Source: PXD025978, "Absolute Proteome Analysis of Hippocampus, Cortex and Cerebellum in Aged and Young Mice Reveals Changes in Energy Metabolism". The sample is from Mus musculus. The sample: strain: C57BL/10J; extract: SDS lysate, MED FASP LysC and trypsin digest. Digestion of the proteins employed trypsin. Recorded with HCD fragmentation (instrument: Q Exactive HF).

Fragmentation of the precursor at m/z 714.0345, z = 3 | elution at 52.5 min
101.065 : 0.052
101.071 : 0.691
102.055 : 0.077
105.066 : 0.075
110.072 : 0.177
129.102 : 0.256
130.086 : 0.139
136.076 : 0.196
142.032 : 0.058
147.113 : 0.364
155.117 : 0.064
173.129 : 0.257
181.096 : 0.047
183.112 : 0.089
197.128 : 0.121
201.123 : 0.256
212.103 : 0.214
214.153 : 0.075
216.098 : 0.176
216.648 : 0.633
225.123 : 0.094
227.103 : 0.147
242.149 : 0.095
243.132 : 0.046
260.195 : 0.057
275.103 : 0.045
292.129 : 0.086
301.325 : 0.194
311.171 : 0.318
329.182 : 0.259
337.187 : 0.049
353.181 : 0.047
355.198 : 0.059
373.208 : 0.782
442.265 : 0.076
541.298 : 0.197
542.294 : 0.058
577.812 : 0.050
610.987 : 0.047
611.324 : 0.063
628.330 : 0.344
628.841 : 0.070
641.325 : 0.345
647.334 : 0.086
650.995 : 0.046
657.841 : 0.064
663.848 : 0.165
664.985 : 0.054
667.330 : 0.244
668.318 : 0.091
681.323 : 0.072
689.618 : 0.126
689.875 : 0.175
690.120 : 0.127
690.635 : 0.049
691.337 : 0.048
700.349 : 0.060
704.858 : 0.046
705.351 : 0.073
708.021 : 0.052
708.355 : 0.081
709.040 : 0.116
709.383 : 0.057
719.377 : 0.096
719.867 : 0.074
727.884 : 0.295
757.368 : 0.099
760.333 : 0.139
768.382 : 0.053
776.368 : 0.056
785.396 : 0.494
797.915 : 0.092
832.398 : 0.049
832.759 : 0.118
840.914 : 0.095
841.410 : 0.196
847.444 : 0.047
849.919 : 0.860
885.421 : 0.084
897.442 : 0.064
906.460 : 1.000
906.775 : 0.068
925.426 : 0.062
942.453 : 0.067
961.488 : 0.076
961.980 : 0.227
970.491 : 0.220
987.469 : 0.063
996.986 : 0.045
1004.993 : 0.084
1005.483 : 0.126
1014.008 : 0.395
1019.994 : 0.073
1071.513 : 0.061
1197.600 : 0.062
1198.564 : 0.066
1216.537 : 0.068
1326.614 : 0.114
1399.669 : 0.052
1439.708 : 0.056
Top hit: LSQLEDQATRLQESPAPEK (confident, 99%)
Share of listed intensity explained: 62%
Cleavages seen: 13 of 18
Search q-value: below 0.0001
Protein match: Nuclear mitotic apparatus protein 1 (Numa1, E9Q7G0)
Taxon: Mus musculus
Neutral mass: 2139.082 Da
Order taken from the database: A8-T9, R10-Q12, P15-A16, P17-E18
Fragment annotation: y16++ 906.460, y15++ 849.919, y3 373.208, immonium Q 101.071, y14++ 785.396, y18++ 1014.008, y1 147.113, y6 628.330, b3-H2O 311.171, y13++ 727.884, b3 329.182, a2 173.129, b2 201.123, y1-H2O 129.102, y17-NH3++ 961.980, y17++ 970.491, y5 541.298, y15-NH3++ 841.410, internal-SQ 216.098, y12++ 663.848, internal-PE 227.103, y1-NH3 130.086, y18-NH3++ 1005.483, y7 757.368, internal-QL 242.149, y15-H2O++ 840.914, internal-LE-H2O 225.123, b6-H2O 668.318, b2-H2O 183.112, y18-H2O++ 1004.993, precursor-NH3+++ 708.355, immonium E 102.055, b4 442.265, y17-H2O++ 961.488, internal-QL-CO 214.153, y3-H2O 355.198, y10++ 577.812, internal-SPAP 353.181, internal-LE 243.132